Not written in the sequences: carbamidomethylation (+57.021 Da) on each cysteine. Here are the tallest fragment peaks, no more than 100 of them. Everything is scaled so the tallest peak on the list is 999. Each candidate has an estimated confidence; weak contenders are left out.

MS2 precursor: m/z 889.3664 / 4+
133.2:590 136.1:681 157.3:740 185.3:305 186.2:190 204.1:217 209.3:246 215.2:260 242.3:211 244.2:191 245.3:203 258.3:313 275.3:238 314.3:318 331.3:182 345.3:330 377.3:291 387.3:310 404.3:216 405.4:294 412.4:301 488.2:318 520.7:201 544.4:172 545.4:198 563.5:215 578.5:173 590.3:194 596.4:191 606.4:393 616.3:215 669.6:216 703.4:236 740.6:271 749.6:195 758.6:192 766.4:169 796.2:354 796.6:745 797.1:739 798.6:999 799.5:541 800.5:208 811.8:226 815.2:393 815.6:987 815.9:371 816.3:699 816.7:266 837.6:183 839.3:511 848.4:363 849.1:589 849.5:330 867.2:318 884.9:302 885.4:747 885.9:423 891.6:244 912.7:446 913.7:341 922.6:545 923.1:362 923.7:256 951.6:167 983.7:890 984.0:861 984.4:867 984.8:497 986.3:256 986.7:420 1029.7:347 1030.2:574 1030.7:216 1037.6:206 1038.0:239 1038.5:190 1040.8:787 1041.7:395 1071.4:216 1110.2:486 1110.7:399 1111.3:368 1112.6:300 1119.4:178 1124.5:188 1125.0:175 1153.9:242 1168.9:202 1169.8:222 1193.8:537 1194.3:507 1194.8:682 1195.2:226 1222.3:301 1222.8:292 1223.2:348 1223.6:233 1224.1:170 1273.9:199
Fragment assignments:
204.1 → y2
275.3 → y3
412.4 → y4
798.6 → y7
984.4 → y9
986.7 → y18++
1030.2 → y19++
1110.2 → y20++
740.6 → y20+++
1194.3 → y22++
796.6 → y22+++
1222.8 → y23++
951.6 → y27+++
984.0 → y28+++
1124.5 → y31+++
185.3 → b2
345.3 → b3
606.4 → b5
703.4 → b6
157.3 → a2
815.6 → y23+++ or y15++
922.6 → y17++ or y26+++
136.1 → imm(Y)
799.5 → y7 M+1
Peptide call: AICTCPSGYTGPACSQDVDECALGAN[+0.9840]PCEHAGK (confidence 45%); else AICTCPSGYTGPACSQ[+0.9840]DVDECALGANPCEHAGK (confidence 20%)

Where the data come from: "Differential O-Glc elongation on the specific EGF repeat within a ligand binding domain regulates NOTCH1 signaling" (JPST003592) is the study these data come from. The study covers Homo sapiens and Mus musculus. The study examines how O-glucose glycans on EGF repeats of Notch receptors are elongated with galactose and sialic acid, and how this site-specific elongation on NOTCH1 EGF10 affects ligand binding and signalling. Glycopeptides from NOTCH1–3 EGF repeats were mapped by mass spectrometry, together with enzyme knockouts and point mutants. Purified NOTCH extracellular EGF-repeat protein digested with protease (likely trypsin); glycopeptides analysed by nano-LC-MS/MS on an Orbitrap Fusion. Enzyme: trypsin. Spectra were acquired by HCD fragmentation; the instrument was Orbitrap Fusion. Fragment m/z values are accurate only to about 0.5.